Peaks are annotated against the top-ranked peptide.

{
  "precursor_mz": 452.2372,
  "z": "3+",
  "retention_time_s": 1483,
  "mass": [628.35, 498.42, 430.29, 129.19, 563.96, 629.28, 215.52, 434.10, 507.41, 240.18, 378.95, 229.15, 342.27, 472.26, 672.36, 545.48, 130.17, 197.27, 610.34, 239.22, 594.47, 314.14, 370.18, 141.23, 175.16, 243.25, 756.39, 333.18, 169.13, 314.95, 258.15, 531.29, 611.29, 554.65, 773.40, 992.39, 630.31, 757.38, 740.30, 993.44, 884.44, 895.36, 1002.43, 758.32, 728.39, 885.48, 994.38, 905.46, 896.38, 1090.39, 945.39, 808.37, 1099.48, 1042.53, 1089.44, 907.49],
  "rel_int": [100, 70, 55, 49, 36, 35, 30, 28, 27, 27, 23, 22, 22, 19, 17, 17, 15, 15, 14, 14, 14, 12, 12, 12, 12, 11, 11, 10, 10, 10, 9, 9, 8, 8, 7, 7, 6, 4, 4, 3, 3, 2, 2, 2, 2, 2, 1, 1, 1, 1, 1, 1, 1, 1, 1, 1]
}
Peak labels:
- 175.16: y1
- 333.18: y3
- 430.29: y4
- 215.52: y4^2+
- 531.29: y5
- 756.39: y7
- 378.95: y7^2+
- 884.44: y8
- 507.41: y9^2+
- 563.96: y10^2+
- 229.15: b2
- 342.27: b3
- 610.34: y6-18
- 498.42: y9-18^2+
- 314.14: a3
- 628.35: y6 or y11^2+
- 757.38: y7 isotope
- 885.48: y8 isotope
Match: (+42.01)-GEIEQKPTPASR
Certainty: 99%
Competing matches: nothing close
Mass error: +0.7 ppm
Cleavages seen: 8 of 11
Taxon: Mus musculus
Precursor neutral mass: 1353.690 Da
Stretches of unproven order: G1-E2, K6-P7, A10-S11

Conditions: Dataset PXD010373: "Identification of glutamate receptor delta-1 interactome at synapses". The analysed material came from Mus musculus. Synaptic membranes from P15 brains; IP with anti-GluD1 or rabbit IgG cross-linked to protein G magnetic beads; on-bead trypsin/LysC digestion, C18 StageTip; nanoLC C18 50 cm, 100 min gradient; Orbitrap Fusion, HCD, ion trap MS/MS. Sample conditions: strain: Swiss; material: brain synaptic membrane fraction; time: postnatal day 15; extract: immunoprecipitation, on-bead tryptic digest. The digesting enzyme was trypsin. The instrument was Orbitrap Fusion Lumos, and the fragmentation method was HCD. Fragment tolerance: 0.5 m/z.